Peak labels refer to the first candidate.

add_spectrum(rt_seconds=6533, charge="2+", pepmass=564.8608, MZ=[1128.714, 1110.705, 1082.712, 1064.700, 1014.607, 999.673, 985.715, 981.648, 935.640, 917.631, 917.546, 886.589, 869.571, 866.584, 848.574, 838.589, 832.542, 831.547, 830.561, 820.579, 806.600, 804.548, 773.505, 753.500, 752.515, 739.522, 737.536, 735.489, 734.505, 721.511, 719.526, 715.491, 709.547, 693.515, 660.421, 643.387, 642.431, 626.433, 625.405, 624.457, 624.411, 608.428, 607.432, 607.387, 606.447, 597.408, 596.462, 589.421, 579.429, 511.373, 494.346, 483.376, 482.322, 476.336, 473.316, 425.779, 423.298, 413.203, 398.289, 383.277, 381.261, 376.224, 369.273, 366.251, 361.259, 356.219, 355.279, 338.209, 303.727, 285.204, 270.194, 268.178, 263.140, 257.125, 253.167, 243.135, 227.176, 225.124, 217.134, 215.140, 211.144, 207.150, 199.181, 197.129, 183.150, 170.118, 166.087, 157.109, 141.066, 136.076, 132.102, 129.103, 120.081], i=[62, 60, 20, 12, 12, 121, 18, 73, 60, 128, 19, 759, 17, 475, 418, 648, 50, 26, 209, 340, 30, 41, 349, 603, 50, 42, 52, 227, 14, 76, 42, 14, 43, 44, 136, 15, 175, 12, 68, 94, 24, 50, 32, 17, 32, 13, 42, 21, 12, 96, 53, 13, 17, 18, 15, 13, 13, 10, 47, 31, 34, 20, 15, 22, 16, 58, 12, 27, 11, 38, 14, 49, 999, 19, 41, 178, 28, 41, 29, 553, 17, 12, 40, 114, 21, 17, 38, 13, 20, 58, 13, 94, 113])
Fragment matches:
166.087	y1
263.140	y2
376.224	y3
660.421	y5
773.505	y6
886.589	y7
999.673	y8
243.135	b2
356.219	b3
625.405	b5
753.500	b6
866.584	b7
482.322	b8++
869.571	y7-NH3
225.124	b2-H2O
338.209	b3-H2O
735.489	b6-H2O
848.574	b7-H2O
473.316	b8-H2O++
215.140	a2
597.408	a5
838.589	a7
1128.714	prec
183.150	int(LP-CO)
199.181	int(LL-CO)
211.144	int(LP)
227.176	int(LL)
270.194	int(IR)
285.204	int(RK)
383.277	int(LIR)
398.289	int(IRK)
511.373	int(LIRK)
120.081	imm. F
Proposed peptide: ELLIRKLPF
Certainty: 99%
Precursor error: +0.3 ppm | Matched intensity: 70% | Bond coverage: 8 of 8 | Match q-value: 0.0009 | Measured neutral mass: 1127.707 Da

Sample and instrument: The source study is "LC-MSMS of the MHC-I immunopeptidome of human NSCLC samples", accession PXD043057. The material is from Homo sapiens. Recorded for this sample: material: lung tumor tissue; clinical group: non-small cell lung carcinoma; extract: MHC class I immunoprecipitation (W6/32), eluted peptides. Sample preparation did not include digestion with a protease. The measurements were made on orbitrap.